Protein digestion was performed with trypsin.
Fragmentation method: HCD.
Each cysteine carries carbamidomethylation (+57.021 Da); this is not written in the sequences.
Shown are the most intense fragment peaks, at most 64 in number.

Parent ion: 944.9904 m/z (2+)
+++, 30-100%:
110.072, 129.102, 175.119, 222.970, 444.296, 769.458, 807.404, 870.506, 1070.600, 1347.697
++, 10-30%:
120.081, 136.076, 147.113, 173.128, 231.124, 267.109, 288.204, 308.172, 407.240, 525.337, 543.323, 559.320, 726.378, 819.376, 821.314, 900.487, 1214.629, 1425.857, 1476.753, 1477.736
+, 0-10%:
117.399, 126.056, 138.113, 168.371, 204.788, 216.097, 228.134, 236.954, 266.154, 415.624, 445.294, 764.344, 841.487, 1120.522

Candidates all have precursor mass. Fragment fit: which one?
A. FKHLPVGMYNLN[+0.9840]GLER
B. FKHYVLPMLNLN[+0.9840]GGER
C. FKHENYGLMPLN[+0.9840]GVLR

Chosen: C (FKHENYGLMPLN[+0.9840]GVLR).

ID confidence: 98%
Labelled peaks: 444.30 = y4, 110.07 = immonium H, 175.12 = y1, 1070.60 = y10, 807.40 = y14^2, 769.46 = y7, 1347.70 = y12, 120.08 = immonium F, 1476.75 = y13, 559.32 = y5, 136.08 = immonium Y, 900.49 = y8, 819.38 = b6, 267.11 = int HE, 288.20 = y2, 1120.52 = b9